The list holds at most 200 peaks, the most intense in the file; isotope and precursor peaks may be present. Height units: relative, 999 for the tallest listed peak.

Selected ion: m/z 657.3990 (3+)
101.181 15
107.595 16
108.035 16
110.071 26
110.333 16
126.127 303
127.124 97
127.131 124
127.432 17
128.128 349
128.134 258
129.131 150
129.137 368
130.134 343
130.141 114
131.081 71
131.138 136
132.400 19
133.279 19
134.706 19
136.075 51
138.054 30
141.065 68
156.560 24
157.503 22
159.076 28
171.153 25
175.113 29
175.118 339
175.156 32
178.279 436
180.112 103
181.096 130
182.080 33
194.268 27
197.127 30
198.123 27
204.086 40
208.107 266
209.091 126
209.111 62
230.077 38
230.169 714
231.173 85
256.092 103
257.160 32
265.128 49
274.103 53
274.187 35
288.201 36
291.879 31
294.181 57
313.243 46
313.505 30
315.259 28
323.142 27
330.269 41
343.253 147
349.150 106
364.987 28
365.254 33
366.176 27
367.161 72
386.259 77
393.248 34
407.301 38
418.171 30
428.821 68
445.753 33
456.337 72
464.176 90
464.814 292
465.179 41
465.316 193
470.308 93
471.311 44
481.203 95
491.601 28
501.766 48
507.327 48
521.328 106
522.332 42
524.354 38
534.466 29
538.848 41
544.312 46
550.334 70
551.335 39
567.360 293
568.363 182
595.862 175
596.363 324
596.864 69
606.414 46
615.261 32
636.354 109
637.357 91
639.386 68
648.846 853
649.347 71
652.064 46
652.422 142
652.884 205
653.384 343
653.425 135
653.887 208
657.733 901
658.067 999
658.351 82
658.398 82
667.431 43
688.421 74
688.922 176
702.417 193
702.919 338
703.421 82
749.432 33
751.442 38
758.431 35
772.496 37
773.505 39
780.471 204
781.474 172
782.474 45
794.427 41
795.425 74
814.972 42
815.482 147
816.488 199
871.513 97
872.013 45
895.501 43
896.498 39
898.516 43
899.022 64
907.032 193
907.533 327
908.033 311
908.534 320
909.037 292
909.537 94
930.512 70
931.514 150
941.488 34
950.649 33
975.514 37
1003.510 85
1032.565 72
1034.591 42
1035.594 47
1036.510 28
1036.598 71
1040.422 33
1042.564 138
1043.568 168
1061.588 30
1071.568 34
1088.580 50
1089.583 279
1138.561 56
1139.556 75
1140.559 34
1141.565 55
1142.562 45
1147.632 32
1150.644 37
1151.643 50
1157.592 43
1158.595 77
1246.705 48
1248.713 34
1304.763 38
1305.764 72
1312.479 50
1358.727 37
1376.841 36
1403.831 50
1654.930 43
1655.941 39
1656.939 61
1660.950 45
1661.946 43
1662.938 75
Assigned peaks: [(175.12, "y1"), (274.19, "y2"), (470.31, "y4"), (567.36, "y5"), (780.47, "y7"), (895.50, "y8"), (1042.56, "y9"), (1157.59, "y10"), (343.25, "b1"), (456.34, "b2"), (407.30, "b3++"), (464.81, "b4++"), (595.86, "b6++"), (1304.76, "b7"), (652.88, "b7++"), (1403.83, "b8"), (702.42, "b8++"), (257.16, "y2-NH3"), (550.33, "y5-NH3"), (315.26, "a1"), (294.18, "int VPP"), (393.25, "int VPPV"), (230.17, "cleaved tag"), (126.13, "tag reporter"), (127.12, "tag reporter"), (127.13, "tag reporter"), (128.13, "tag reporter"), (128.13, "tag reporter"), (129.13, "tag reporter"), (129.14, "tag reporter"), (130.13, "tag reporter"), (130.14, "tag reporter"), (131.14, "tag reporter"), (231.17, "cleaved tag 13C"), (465.32, "b4++ 13C"), (471.31, "y4 13C"), (551.34, "y5-NH3 13C"), (568.36, "y5 13C"), (781.47, "y7 13C"), (782.47, "y7 13C2"), (896.50, "y8 13C"), (1043.57, "y9 13C")]
Top hit: (tmt)-LLK(tmt)DFDNVPPVVR (0.99)
Precursor mass error: -0.7 ppm | Explained intensity: 33% | Bond coverage: 11 of 12 | Protein match: Complement C3 (C3, A0A8C0NYP3) | Residues: 1292-1304 | Precursor neutral mass: 1969.175 Da | Specificity: one end was not made by the enzyme

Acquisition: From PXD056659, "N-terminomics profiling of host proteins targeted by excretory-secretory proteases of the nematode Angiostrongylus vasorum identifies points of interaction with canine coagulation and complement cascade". Organisms in this study: Canis lupus familiaris and Angiostrongylus vasorum. The sample: material: serum; health: healthy; tmt channels: Angiostrongylus vasorum ESP-treated and PBS control, 5 dogs each; extract: post-polymer N-terminal peptides (TAILS). The sample was digested using trypsin. Spectra were acquired by HCD fragmentation; the instrument was Orbitrap Fusion Lumos.